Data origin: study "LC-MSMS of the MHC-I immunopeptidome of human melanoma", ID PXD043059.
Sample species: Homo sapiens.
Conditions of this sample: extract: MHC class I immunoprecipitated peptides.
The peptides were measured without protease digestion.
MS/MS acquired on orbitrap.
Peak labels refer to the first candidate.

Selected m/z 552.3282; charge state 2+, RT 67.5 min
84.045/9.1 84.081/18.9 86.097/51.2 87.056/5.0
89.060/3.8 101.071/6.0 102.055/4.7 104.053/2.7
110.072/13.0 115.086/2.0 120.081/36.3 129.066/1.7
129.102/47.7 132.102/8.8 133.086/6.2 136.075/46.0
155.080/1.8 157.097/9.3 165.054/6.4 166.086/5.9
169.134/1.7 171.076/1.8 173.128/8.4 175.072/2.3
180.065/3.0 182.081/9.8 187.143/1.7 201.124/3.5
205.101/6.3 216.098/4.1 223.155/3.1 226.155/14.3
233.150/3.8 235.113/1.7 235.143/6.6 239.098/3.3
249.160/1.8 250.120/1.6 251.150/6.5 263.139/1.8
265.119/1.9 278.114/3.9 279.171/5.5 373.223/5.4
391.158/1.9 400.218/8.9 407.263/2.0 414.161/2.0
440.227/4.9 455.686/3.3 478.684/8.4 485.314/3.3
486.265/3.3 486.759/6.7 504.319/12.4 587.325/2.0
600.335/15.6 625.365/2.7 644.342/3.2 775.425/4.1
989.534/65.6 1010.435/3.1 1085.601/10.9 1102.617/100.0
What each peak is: 84.081 Imm-K-17, 86.097 Imm-L/I, 120.081 Imm-F, 132.102 y1, 173.128 a2, 201.124 b2, 279.171 y2, 373.223 internal PKF, 400.218 internal KGVD, 407.263 y3, 504.319 y4, 600.335 b6
Peptide candidates:
- SLKGVDPKFL [99%]
Modifications: none; Formula: C52H86N12O14; Matched intensity: 27%; Cleavages seen: 5 of 9; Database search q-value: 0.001; Protein match: Large ribosomal subunit protein eL29 (RPL29, P47914); Protein positions: 31-40; Species: Homo sapiens; Observed mass: 1102.642 Da